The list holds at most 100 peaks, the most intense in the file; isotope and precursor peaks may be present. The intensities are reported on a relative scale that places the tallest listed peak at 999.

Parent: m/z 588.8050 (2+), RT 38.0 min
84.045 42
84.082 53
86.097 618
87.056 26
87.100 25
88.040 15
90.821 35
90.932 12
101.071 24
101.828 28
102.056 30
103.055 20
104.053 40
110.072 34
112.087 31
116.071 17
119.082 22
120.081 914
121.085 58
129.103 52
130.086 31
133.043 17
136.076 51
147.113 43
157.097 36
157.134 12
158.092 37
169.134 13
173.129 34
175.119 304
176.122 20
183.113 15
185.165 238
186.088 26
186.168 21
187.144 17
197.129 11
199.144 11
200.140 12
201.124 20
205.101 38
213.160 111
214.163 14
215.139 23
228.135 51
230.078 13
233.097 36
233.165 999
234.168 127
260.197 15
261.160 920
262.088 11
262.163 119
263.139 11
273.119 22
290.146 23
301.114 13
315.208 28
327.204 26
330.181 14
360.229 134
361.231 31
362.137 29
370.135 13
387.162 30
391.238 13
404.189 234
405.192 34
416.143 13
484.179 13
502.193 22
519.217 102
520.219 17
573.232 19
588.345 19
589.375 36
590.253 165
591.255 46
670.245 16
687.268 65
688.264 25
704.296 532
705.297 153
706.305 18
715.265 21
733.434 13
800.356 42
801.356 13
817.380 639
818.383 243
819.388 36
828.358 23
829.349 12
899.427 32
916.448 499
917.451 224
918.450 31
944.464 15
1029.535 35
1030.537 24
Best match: FLVLNADNDR [0.99]
PTMs: none
Formula: C51H81N15O17
Mass error: +1.7 ppm
Cleavages seen: 8 of 9
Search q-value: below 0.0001
Peaks accounted for:
L/I immonium: 86.097
N immonium: 87.056
L/I immonium isotope: 87.100
D immonium: 88.040
R-NH3 immonium: 112.087
F immonium: 120.081
F immonium isotope: 121.085
y1-NH3: 158.092
y1: 175.119
y1 isotope: 176.122
int. LV-CO: 185.165
int. NA: 186.088
int. LV-CO isotope: 186.168
int. LN-CO: 200.140
int. LV: 213.160
int. LV isotope: 214.163
int. LN: 228.135
int. DN: 230.078
a2: 233.165
a2 isotope: 234.168
b2: 261.160
b2 isotope: 262.163
y2-NH3: 273.119
y2: 290.146
int. NAD: 301.114
int. VLN: 327.204
b3: 360.229
b3 isotope: 361.231
y3-NH3: 387.162
y3: 404.189
y3 isotope: 405.192
int. ADND: 416.143
y4-NH3: 502.193
y4: 519.217
y4 isotope: 520.219
y5-NH3: 573.232
y6-NH3: 687.268
y6: 704.296
y6 isotope: 705.297
y6 2nd isotope: 706.305
y7-NH3: 800.356
y7-NH3 isotope: 801.356
y7: 817.380
y7 isotope: 818.383
y7 2nd isotope: 819.388
y8-NH3: 899.427
y8: 916.448
y8 isotope: 917.451
y8 2nd isotope: 918.450
y9: 1029.535
y9 isotope: 1030.537

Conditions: Cleaved with trypsin. How were the ions fragmented? By HCD.